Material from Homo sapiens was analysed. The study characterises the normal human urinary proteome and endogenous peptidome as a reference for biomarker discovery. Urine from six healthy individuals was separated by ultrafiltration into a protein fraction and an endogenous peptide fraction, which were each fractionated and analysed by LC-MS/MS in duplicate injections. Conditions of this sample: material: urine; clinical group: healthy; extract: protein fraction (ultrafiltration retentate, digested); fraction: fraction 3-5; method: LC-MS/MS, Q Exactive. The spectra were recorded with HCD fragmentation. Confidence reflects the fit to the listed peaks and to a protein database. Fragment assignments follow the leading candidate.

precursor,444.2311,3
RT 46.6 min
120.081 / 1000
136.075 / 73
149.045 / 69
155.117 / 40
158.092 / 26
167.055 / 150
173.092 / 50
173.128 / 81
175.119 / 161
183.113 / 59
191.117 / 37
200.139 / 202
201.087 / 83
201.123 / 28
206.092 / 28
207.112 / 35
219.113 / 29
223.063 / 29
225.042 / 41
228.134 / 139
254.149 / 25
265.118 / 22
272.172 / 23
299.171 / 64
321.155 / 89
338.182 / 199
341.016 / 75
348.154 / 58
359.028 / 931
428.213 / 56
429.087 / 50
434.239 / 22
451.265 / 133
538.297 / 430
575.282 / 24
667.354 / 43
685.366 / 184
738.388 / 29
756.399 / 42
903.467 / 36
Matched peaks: {"120.081": "imm F", "136.075": "imm Y", "158.092": "y1-NH3", "173.092": "internal AE-CO", "173.128": "internal SL-CO", "175.119": "y1", "183.113": "internal SL-H2O", "191.117": "internal FA-CO", "200.139": "a2", "201.087": "internal AE", "201.123": "internal SL", "219.113": "internal FA", "228.134": "b2", "299.171": "b3", "321.155": "y2-NH3", "338.182": "y2", "348.154": "internal AEF", "428.213": "b4", "434.239": "y3-NH3", "451.265": "y3", "538.297": "y4", "575.282": "b5", "667.354": "y5-H2O", "685.366": "y5", "738.388": "y6-H2O", "756.399": "y6", "903.467": "y7"}
Ranked matches: {"NLAEFAFSLYR": "99%"}
Elemental formula: C63H91N15O17; Calculated monoisotopic mass: 1329.6717 Da; Backbone bonds with an ion: 9 of 10; Protein match: Alpha-1-antitrypsin (SERPINA1, P01009); Organism: Homo sapiens; Observed mass: 1329.671 Da; Stretches of unproven order: N1-L2